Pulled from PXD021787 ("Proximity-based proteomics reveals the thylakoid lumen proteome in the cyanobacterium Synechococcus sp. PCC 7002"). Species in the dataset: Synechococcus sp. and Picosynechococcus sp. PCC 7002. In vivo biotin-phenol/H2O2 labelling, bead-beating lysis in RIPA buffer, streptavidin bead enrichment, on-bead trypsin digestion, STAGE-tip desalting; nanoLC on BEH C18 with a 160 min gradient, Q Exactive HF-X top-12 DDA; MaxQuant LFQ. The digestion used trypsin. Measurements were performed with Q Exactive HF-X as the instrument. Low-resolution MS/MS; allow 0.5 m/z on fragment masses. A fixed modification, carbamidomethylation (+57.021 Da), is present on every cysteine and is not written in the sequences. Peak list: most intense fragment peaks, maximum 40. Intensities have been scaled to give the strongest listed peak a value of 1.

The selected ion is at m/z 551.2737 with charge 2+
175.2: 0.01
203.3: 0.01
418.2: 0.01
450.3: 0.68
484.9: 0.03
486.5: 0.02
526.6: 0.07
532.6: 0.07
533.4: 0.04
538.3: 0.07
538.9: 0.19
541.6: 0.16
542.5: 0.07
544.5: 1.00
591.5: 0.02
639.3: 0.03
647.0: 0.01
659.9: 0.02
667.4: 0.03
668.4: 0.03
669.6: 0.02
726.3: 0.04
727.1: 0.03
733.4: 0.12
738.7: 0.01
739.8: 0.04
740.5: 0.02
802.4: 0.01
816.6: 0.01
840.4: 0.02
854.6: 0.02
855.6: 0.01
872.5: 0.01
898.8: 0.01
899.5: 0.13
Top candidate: MAPYIYTSR
Estimated probability: 99%
Other contenders: nothing close
Mods: none
Monoisotopic mass: 1100.5325 Da
Mass error: +0.3 ppm
Precursor neutral mass: 1100.533 Da
Labelled peaks: {"450.3": "y(7) 2+", "639.3": "y(5)", "840.4": "b(7)", "899.5": "y(7)"}